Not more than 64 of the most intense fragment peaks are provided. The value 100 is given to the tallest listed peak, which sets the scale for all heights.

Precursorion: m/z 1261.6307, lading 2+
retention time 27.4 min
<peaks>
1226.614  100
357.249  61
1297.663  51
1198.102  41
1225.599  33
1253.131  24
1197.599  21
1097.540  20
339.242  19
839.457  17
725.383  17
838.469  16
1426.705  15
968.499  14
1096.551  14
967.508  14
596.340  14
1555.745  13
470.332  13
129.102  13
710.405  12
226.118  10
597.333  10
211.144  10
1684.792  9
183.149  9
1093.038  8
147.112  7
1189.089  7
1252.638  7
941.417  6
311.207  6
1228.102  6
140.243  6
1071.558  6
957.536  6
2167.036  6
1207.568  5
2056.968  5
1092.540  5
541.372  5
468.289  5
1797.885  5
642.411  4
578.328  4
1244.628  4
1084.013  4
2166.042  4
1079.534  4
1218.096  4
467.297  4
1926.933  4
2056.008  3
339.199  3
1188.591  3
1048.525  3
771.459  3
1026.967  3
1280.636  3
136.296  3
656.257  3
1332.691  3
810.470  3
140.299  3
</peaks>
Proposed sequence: GAPLKEELEEEPENGEETALPIK
Posterior probability: 99%
Alternatives: none found
Mods: none | Calculated mass: 2521.2435 Da | Bonds covered: 18 of 22 | Order not shown by the fragments: G1-A2, P12-E13, G15-E16, P21-I22
What each peak is: 147.112 [y1 +K]; 357.249 [y3 +PI]; 470.332 [y4 +L]; 541.372 [y5 +A]; 642.411 [y6 +T]; 771.459 [y7 +E]; 957.536 [y9 +GE]; 1071.558 [y10 +N]; 1297.663 [y12 +PE]; 1426.705 [y13 +E]; 1555.745 [y14 +E]; 1684.792 [y15 +E]; 1797.885 [y16 +L]; 1926.933 [y17 +E]; 1092.540 [y19²⁺ +KE]; 1197.599 [y21²⁺ +PL]; 226.118 [b3 +GAP]; 339.199 [b4 +L]; 467.297 [b5 +K]; 596.340 [b6 +E]; 725.383 [b7 +E]; 838.469 [b8 +L]; 967.508 [b9 +E]; 1096.551 [b10 +E]; 1225.599 [b11 +E]; 1026.967 [b19²⁺]; 1188.591 [b22²⁺ +LPI]; 129.102 [y1-H2O]; 1280.636 [y12-NH3]; 2167.036 [y19-NH3]; 1084.013 [y19-NH3²⁺]; 1189.089 [y21-NH3²⁺]; 578.328 [b6-H2O]; 1079.534 [b10-NH3]; 1207.568 [b11-H2O]; 311.207 [a4]; 810.470 [a8]; 1252.638 [precursor-H2O²⁺]; 1253.131 [precursor-NH3²⁺]; 183.149 [int(PL-CO)]; 211.144 [int(PL)]; 710.405 [int(PLKEEL)]; 1093.038 [y19²⁺ M+1]; 1198.102 [y21²⁺ M+1]

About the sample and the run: Source species: Akkermansia muciniphila ATCC BAA-835. Sample conditions: strain: MucT (ATCC BAA-835); material: cells; medium: basal medium; treatment: vehicle control; time: 21 h. Cleavage enzyme: trypsin. Fragmentation was carried out by HCD, with Orbitrap Exploris 480 as the instrument.